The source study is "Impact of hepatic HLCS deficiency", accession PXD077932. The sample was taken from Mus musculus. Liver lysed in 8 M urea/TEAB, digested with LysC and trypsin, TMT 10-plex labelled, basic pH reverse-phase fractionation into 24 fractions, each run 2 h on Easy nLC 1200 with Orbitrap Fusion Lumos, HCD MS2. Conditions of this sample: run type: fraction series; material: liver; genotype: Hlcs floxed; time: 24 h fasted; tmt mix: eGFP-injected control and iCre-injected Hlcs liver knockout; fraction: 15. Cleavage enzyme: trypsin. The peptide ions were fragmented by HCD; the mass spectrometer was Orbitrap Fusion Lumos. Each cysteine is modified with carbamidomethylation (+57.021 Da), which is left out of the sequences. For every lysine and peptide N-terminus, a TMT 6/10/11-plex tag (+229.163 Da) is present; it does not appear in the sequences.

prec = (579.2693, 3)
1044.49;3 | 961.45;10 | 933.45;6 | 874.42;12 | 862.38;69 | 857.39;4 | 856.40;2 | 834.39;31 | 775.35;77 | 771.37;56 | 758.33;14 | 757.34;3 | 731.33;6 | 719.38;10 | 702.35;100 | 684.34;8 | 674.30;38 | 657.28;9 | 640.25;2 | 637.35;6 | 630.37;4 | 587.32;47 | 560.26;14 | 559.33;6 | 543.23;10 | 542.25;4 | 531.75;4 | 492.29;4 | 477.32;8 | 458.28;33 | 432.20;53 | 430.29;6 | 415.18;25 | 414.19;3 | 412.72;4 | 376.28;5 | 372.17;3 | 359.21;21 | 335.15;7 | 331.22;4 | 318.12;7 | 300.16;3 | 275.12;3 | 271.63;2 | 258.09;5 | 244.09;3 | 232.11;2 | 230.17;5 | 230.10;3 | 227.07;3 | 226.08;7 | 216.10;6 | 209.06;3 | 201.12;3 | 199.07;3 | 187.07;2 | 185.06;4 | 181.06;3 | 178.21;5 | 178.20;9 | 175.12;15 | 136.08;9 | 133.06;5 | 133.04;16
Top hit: EVEDCVTNQPCR
Posterior probability: 99%
Mods: only the fixed ones
Formula: C66[13C]4H115N20[15N]O26S2
Theoretical neutral mass: 1734.7868 Da
Error: -0.4 ppm
Cleavages seen: 11 of 11
Source protein: Complement component C8 beta chain (C8b, Q8BH35)
Taxon: Mus musculus
Neutral mass: 1734.786 Da
Order not fixed by the main ion series: none
Interpreted peaks:
1044.49;3 b7-H2O+ | 961.45;10 b6+ | 933.45;6 a6+ | 874.42;12 y7+ | 862.38;69 b5+ | 857.39;4 y7-NH3+ | 856.40;2 y7-H2O+ | 834.39;31 a5+ | 775.35;77 y6+ | 771.37;56 none | 758.33;14 y6-NH3+ | 757.34;3 y6-H2O+ | 731.33;6 none | 719.38;10 none | 702.35;100 b4+ | 684.34;8 b4-H2O+ | 674.30;38 y5+ | 657.28;9 y5-NH3+ | 640.25;2 none | 637.35;6 none | 630.37;4 none | 587.32;47 b3+ | 560.26;14 y4+ | 559.33;6 a3+ | 543.23;10 y4-NH3+ | 542.25;4 y4-H2O+ | 531.75;4 none | 492.29;4 none | 477.32;8 none | 458.28;33 b2+ | 432.20;53 y3+ | 430.29;6 a2+ | 415.18;25 y3-NH3+ | 414.19;3 y3-H2O+ | 412.72;4 none | 376.28;5 none | 372.17;3 none | 359.21;21 b1+ | 335.15;7 y2+ | 331.22;4 a1+ | 318.12;7 y2-NH3+ | 300.16;3 none | 275.12;3 none | 271.63;2 none | 258.09;5 int. PC | 244.09;3 none | 232.11;2 none | 230.17;5 tag ion | 230.10;3 int. PC-CO | 227.07;3 none | 226.08;7 none | 216.10;6 int. TN | 209.06;3 none | 201.12;3 int. VT | 199.07;3 none | 187.07;2 none | 185.06;4 none | 181.06;3 none | 178.21;5 none | 178.20;9 none | 175.12;15 y1+ | 136.08;9 none | 133.06;5 none | 133.04;16 imm. C(cam)